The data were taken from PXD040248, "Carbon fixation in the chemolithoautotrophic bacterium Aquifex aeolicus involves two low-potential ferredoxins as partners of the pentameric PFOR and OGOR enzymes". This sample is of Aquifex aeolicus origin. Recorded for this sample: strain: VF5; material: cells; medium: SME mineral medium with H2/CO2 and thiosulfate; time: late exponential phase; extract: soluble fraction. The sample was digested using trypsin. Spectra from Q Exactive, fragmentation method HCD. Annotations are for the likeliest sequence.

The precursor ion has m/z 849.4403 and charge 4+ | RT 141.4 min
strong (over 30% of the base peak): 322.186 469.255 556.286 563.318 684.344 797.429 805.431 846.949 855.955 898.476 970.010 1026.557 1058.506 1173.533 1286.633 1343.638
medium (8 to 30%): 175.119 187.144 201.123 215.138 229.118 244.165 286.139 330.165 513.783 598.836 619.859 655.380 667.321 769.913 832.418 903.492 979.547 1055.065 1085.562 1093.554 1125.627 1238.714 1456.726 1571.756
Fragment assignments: y1 +R = 175.119, y2 +F = 322.186, y3 +F = 469.255, y4 +S = 556.286, y5 +Q = 684.344, y6 +L = 797.429, y7 +T = 898.476, y8 +C[+57.0215] = 1058.506, y9 +D = 1173.533, y11 +GL = 1343.638, y12 +I = 1456.726, y13 +D = 1571.756, b9 = 1026.557, b9^2 = 513.783, b10 +V = 1125.627, b10^2 = 563.318, b11 +I = 1238.714, b11^2 = 619.859, b12^2 +A = 655.380, b15^2 +GDG = 769.913, b16^2 +A = 805.431, b17^2 +T = 855.955, b19^2 +ID = 970.010, b21^2 +IG = 1055.065, y5-NH3 = 667.321, b17-H2O^2 = 846.949, b18-H2O^2 = 903.492, int. TI-CO = 187.144, int. ID-CO = 201.123, int. TI = 215.138, int. ID = 229.118, int. DIG = 286.139, int. TID = 330.165
Potential peptides:
- FPDKPKDVVVIAGDGATIDIGLDC[+57.0215]TLQSFFR (near certain)
PTMs: carbamidomethylation on C24
Chemical formula: C153H240N38O47S
Calculated mass: 3393.7279 Da
Mass error: +1.2 ppm
Cleavages seen: 20 of 30
Protein match: Ferredoxin oxidoreductase beta subunit (forB1, O67255)
Position in protein: 117-147
Organism: Aquifex aeolicus
Stretches of unproven order: F1-V9, G13-G15